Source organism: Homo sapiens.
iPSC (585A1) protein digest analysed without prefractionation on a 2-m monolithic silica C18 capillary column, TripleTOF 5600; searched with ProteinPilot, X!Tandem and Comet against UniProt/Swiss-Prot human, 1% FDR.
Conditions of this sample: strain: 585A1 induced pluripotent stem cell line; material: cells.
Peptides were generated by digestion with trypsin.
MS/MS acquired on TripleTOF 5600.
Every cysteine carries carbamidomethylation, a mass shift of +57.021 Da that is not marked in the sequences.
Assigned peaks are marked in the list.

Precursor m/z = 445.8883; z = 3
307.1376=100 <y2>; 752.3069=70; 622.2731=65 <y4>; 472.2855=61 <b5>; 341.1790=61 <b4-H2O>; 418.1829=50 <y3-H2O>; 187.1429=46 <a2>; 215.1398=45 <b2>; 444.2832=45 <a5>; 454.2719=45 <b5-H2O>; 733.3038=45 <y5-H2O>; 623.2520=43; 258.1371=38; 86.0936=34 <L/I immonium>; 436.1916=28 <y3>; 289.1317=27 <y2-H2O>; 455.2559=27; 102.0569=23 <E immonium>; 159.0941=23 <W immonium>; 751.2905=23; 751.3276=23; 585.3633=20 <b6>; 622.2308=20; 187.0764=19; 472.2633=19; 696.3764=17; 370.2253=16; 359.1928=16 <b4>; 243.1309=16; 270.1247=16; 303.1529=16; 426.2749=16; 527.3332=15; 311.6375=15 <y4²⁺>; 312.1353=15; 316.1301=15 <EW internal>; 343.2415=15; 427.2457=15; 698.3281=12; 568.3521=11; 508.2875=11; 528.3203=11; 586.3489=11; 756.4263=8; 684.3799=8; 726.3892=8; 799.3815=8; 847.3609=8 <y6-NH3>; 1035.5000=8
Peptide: TLSGLLEWECK (firm)
PTMs: only the fixed ones; Chemical formula: C59H94N14O19S; Theoretical neutral mass: 1334.6540 Da; Precursor error: -8.2 ppm; Bond coverage: 7 of 10; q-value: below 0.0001; Source protein: Heterogeneous nuclear ribonucleoprotein L-like (HNRNPLL, Q8WVV9); Location: 496-506; Organism: Homo sapiens; Neutral mass: 1334.643 Da; Order taken from the database: T1-L2, S3-G4, C10-K11